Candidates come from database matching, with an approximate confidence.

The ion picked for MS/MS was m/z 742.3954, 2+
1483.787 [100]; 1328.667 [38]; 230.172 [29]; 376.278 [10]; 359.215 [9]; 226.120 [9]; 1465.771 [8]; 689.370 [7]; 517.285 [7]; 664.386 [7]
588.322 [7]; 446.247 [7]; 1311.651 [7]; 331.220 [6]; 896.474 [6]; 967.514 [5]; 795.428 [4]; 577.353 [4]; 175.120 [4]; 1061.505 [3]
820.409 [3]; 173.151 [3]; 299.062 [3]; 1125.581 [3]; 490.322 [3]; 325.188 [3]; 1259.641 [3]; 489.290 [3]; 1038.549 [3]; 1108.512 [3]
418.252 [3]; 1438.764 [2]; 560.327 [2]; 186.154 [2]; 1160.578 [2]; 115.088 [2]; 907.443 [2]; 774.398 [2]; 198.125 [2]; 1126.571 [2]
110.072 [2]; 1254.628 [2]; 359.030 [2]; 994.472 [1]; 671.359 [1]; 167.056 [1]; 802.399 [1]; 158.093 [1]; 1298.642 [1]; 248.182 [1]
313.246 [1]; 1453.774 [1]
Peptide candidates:
1. [+229.1629]-ESAATMSSNK[+229.1629] (0.99)
Mods: a TMT 6/10/11-plex tag on the N-terminus and a TMT 6/10/11-plex tag on K10
Calculated mass: 1482.7754 Da
Mass error: +0.6 ppm
Intensity explained: 69%
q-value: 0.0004
Protein: RNA polymerase-binding transcription factor DksA (dksA1, Q0KF75)
Position in protein: 85-94
Protein's organism: Cupriavidus necator
Order not fixed by the main ion series: none
Assigned peaks:
1483.787 [100] "p"; 1328.667 [38] "unknown"; 230.172 [29] "cleaved tag"; 376.278 [10] "y1"; 359.215 [9] "b1"; 226.120 [9] "unknown"; 1465.771 [8] "unknown"; 689.370 [7] "b5"; 517.285 [7] "b3"; 664.386 [7] "y4"
588.322 [7] "b4"; 446.247 [7] "b2"; 1311.651 [7] "unknown"; 331.220 [6] "a1"; 896.474 [6] "y6"; 967.514 [5] "y7"; 795.428 [4] "y5"; 577.353 [4] "y3"; 175.120 [4] "unknown"; 1061.505 [3] "unknown"
820.409 [3] "b6"; 173.151 [3] "unknown"; 299.062 [3] "unknown"; 1125.581 [3] "y9"; 490.322 [3] "y2"; 325.188 [3] "unknown"; 1259.641 [3] "unknown"; 489.290 [3] "a3"; 1038.549 [3] "y8"; 1108.512 [3] "b9"
418.252 [3] "a2"; 1438.764 [2] "unknown"; 560.327 [2] "y3-17"; 186.154 [2] "unknown"; 1160.578 [2] "unknown"; 115.088 [2] "unknown"; 907.443 [2] "b7"; 774.398 [2] "unknown"; 198.125 [2] "unknown"; 1126.571 [2] "unknown"
110.072 [2] "unknown"; 1254.628 [2] "unknown"; 359.030 [2] "unknown"; 994.472 [1] "b8"; 671.359 [1] "b5-18"; 167.056 [1] "unknown"; 802.399 [1] "b6-18"; 158.093 [1] "unknown"; 1298.642 [1] "unknown"; 248.182 [1] "unknown"
313.246 [1] "unknown"; 1453.774 [1] "unknown"

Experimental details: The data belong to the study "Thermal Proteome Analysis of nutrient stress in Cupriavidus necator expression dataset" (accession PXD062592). In terms of species, the sample is from Cupriavidus necator H16. The sample: strain: H16; material: cells. Digested with trypsin. MS used: Q Exactive. Fragment m/z values are singly charged equivalents where a charge could be assigned, and as recorded otherwise.